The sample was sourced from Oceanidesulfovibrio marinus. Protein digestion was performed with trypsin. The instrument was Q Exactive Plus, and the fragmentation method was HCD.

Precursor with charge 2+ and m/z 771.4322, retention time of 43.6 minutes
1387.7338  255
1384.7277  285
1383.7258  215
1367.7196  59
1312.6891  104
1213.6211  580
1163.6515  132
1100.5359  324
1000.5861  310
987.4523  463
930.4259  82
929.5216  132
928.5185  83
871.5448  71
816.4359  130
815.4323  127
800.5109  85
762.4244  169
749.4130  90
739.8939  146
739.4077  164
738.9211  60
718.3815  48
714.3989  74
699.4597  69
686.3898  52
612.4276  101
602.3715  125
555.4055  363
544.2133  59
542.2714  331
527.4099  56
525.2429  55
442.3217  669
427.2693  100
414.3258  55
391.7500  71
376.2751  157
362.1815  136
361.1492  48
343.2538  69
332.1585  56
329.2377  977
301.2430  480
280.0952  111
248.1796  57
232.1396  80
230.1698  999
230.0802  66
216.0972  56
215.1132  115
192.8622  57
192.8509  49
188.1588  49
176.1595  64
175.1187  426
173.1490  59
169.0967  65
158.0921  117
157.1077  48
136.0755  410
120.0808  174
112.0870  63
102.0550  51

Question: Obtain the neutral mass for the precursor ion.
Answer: 1540.850 Da, the result of (m/z minus 1.00728) times 2.

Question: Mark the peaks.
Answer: 175.1187 y1+ +R, 232.1396 y2+ +G, 542.2714 y4+ +YF, 930.4259 y8+, 987.4523 y9+ +G, 1100.5359 y10+ +I, 1213.6211 y11+ +L, 329.2377 b1+ +(tmt)-V, 442.3217 b2+ +L, 555.4055 b3+ +I, 612.4276 b4+ +G, 699.4597 b5+ +S, 800.5109 b6+ +T, 871.5448 b7+ +A, 1000.5861 b8+ +E, 1163.6515 b9+ +Y, 157.1077 y1-H2O+, 158.0921 y1-NH3+, 215.1132 y2-NH3+, 362.1815 y3-NH3+, 525.2429 y4-NH3+, 301.2430 a1+, 414.3258 a2+, 527.4099 a3+, 762.4244 prec-H2O++, 102.0550 imm E, 112.0870 imm R-NH3, 120.0808 imm F, 136.0755 imm Y, 230.1698 tag ion

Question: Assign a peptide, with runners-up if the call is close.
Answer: (tmt)-VLIGSTAEYFGR [confident]